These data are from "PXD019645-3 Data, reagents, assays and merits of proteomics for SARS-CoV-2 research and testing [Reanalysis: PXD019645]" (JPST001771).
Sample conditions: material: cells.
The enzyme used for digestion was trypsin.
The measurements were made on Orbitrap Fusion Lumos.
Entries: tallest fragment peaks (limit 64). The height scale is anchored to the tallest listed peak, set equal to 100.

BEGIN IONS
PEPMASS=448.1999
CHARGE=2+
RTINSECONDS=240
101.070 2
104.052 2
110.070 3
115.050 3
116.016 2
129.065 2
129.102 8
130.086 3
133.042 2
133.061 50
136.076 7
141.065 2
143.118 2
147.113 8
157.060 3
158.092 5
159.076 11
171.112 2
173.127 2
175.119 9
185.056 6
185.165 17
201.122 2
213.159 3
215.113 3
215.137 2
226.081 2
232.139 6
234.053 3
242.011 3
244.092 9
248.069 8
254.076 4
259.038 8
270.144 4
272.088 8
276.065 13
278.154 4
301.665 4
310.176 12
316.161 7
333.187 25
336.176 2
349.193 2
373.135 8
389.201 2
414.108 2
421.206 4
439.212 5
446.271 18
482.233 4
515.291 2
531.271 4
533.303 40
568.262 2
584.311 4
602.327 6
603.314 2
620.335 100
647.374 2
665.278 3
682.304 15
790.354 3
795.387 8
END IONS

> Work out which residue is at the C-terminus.
Arginine, R.

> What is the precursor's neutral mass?
894.385 Da, found by subtracting 1.00728 from the m/z and multiplying the difference by 2.

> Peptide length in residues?
Its length is 8 residues.

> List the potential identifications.
DC(cam)SSLTGR (confidence 99%)

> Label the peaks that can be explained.
620.34 = y(6); 533.30 = y(5); 333.19 = y(3); 446.27 = y(4); 276.07 = b(2); 159.08 = internal TG; 175.12 = y(1); 248.07 = a(2); 316.16 = y(3)-NH3; 602.33 = y(6)-H2O; 232.14 = y(2); 158.09 = y(1)-NH3; 301.67 = y(6)-H2O^2; 215.11 = y(2)-NH3; 133.04 = C(cam) immonium; 603.31 = y(6)-NH3; 389.20 = internal SSLT; 215.14 = internal LT; 201.12 = internal SL; 173.13 = internal SL-CO; 515.29 = y(5)-H2O; 141.07 = internal TG-H2O

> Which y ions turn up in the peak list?
y1, y2, y3, y4, y5 and y6.

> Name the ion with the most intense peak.
The peak at m/z 620.335 is the ion y(6), which here means the last 6 residues (SSLTGR), charge 1+.